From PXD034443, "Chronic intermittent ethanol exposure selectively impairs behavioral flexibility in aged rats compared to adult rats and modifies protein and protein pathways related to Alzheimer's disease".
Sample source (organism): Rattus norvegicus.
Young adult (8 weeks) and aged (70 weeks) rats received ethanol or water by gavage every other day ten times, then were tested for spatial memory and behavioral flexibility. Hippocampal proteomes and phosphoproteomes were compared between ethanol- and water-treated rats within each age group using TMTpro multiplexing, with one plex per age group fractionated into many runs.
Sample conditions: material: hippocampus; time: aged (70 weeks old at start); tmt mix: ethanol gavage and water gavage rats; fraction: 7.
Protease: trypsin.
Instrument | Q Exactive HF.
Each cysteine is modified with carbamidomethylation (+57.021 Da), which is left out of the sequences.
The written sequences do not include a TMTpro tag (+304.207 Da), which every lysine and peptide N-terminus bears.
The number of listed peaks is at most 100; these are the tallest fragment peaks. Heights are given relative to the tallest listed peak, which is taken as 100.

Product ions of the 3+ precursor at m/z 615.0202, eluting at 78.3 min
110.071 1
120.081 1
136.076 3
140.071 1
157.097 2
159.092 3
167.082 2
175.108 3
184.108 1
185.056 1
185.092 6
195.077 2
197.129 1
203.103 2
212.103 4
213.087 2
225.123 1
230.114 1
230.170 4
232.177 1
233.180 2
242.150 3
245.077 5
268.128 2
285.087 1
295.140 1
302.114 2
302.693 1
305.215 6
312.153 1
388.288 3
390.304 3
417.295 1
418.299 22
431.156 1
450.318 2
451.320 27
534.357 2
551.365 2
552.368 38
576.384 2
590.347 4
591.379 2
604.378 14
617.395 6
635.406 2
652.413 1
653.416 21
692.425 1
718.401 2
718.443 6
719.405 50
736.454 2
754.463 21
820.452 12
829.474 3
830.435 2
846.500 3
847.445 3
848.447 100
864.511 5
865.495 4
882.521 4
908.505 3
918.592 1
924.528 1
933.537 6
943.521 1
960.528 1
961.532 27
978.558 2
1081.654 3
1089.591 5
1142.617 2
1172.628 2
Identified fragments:
848.45: b4+
719.41: b3+
552.37: y2+
451.32: y1+
961.53: b5+
418.30: b1+
754.46: y4+
653.42: y3+
604.38: b2+
820.45: a4+
185.09: TT-H2O internal
933.54: a5+
305.22: tag ion
245.08: DE internal
864.51: y5-H2O+
1089.59: b6+
865.50: y5-NH3+
212.10: QT-H2O internal
882.52: y5+
242.15: LQ internal
175.11: TT-CO internal
390.30: a1+
159.09: immonium W
1172.63: b7-H2O+
302.11: WD internal
534.36: y2-H2O+
830.44: b4-H2O+
576.38: a2+
736.45: y4-H2O+
203.10: TT internal
635.41: y3-H2O+
230.11: QT internal
943.52: b5-H2O+
431.16: WDE internal
Plausible peptides: {"LWDELQTTTK": 0.99}
Modified residues: only the fixed ones
Formula: C71[13C]14H137N15[15N]4O25
Calculated monoisotopic mass: 1842.0384 Da
Error: +0.2 ppm
Explained intensity: 83%
Bond coverage: 9 of 9
Order not fixed by the main ion series: none